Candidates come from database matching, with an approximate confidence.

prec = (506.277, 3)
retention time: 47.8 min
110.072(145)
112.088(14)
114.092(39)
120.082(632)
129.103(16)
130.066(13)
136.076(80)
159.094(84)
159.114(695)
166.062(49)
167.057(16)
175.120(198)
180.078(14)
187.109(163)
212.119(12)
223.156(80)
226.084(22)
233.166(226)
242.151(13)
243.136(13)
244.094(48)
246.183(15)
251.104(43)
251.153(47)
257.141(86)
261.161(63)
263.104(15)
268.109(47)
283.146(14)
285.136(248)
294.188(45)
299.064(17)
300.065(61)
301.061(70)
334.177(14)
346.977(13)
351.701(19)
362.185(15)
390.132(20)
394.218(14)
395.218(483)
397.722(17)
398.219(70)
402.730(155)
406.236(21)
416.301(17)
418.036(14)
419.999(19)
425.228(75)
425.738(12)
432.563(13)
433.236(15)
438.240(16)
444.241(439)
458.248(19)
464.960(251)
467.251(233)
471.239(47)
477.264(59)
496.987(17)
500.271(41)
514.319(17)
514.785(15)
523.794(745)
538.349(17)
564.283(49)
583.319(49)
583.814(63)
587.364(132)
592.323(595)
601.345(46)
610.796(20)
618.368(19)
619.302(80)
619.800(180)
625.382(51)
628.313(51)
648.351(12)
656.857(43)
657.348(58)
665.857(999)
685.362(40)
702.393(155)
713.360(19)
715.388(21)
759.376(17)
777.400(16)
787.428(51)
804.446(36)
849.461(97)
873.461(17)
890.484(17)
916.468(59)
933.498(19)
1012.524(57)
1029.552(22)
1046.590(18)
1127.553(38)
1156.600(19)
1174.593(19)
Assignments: [(175.120, "y1"), (618.368, "y5"), (804.446, "y6"), (402.730, "y6++"), (933.498, "y7"), (467.251, "y7++"), (1046.590, "y8"), (523.794, "y8++"), (592.323, "y9++"), (395.218, "y9+++"), (665.857, "y10++"), (444.241, "y10+++"), (715.388, "y11++"), (477.264, "y11+++"), (187.109, "b2"), (334.177, "b3"), (471.239, "b4"), (713.360, "b6"), (514.319, "y4-NH3"), (601.345, "y5-NH3"), (787.428, "y6-NH3"), (394.218, "y6-NH3++"), (916.468, "y7-NH3"), (458.248, "y7-H2O++"), (1029.552, "y8-NH3"), (514.785, "y8-H2O++"), (583.319, "y9-H2O++"), (583.814, "y9-NH3++"), (656.857, "y10-H2O++"), (657.348, "y10-NH3++"), (159.114, "a2"), (500.271, "p-H2O+++"), (223.156, "int HI-CO"), (243.136, "int IE"), (251.153, "int HI"), (257.141, "int FH-CO"), (285.136, "int FH"), (398.219, "int FHI"), (110.072, "immonium H"), (112.088, "immonium R-NH3"), (120.082, "immonium F"), (159.094, "immonium W")]
Suggested sequence: SVFHIEWSSIRR (near certain)
Formula: C69H105N21O18 | Monoisotopic mass: 1515.7946 Da | Protein match: Urea transporter 2 (SLC14A2, Q15849)

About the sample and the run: The analysed material came from Homo sapiens. Digestion: trypsin. The method of fragmentation was HCD.